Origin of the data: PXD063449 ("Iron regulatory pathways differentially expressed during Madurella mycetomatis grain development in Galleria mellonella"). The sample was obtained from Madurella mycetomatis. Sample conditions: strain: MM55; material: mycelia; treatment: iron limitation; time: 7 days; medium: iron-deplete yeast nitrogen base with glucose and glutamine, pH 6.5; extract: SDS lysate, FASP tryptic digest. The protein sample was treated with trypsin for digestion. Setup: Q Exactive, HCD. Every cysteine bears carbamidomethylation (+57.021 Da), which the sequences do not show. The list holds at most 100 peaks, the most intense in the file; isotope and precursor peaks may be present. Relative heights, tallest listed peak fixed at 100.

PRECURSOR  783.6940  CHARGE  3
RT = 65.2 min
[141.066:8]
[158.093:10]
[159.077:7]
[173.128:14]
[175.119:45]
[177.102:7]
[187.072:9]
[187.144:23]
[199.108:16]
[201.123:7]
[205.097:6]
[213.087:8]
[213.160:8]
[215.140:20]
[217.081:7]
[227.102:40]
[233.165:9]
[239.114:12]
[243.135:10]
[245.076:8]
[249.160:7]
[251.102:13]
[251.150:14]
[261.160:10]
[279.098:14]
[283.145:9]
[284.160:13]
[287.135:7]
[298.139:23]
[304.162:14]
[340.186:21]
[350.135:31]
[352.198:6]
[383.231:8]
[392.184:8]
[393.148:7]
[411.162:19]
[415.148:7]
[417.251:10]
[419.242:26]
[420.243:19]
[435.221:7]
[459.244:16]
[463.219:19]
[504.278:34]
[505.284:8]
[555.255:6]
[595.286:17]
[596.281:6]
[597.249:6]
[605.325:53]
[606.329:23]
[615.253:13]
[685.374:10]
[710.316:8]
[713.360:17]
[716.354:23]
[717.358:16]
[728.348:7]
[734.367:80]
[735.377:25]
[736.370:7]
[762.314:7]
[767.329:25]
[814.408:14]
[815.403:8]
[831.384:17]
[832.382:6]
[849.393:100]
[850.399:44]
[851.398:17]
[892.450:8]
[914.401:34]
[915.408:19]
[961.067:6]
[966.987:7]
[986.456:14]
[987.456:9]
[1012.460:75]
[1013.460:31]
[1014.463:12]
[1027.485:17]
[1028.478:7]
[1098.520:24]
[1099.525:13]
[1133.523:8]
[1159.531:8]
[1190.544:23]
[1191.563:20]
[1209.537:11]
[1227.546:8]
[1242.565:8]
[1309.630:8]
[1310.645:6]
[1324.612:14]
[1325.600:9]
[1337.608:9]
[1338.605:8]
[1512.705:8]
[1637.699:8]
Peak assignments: 175.119 -> y1 | 304.162 -> y2 | 417.251 -> y3 | 504.278 -> y4 | 605.325 -> y5 | 734.367 -> y6 | 849.393 -> y7 | 1012.460 -> y8 | 1159.531 -> y9 | 187.072 -> b2 | 350.135 -> b3 | 463.219 -> b4 | 713.360 -> b6 | 814.408 -> b7 | 986.456 -> b9 | 1133.523 -> b10 | 1190.544 -> b11 | 1337.608 -> b12 | 158.093 -> y1-NH3 | 287.135 -> y2-NH3 | 716.354 -> y6-H2O | 831.384 -> y7-H2O | 914.401 -> b16-H2O(2+) | 159.077 -> a2 | 435.221 -> a4 | 173.128 -> SL-CO internal | 177.102 -> FG-CO internal | 201.123 -> SL internal | 205.097 -> FG internal | 217.081 -> DE-CO internal | 239.114 -> HT internal | 245.076 -> DE internal | 251.102 -> DY-CO internal | 251.150 -> IH internal | 279.098 -> DY internal | 352.198 -> IHT internal | 392.184 -> DYI internal | 411.162 -> HTGD internal | 505.284 -> y4 iso1 | 606.329 -> y5 iso1 | 717.358 -> y6-H2O iso1 | 832.382 -> y7-H2O iso1 | 850.399 -> y7 iso1 | 851.398 -> y7 iso2 | 987.456 -> b9 iso1 | 1013.460 -> y8 iso1 | 1014.463 -> y8 iso2 | 1338.605 -> b12 iso1
Best candidate: ADYIIHTGDFGFYDETSLER (secure)
Modifications: none | Calculated mass: 2348.0597 Da | Cleavages seen: 16 of 19 | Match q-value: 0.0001
Probable second peptide in the scan: ELPEALFGDAEYGR (2+), giving 243.135 -> b2 | 340.186 -> b3 | 595.286 -> y5 | 767.329 -> y7 | 1027.485 -> y9 | 1098.520 -> y10 | 1324.612 -> y12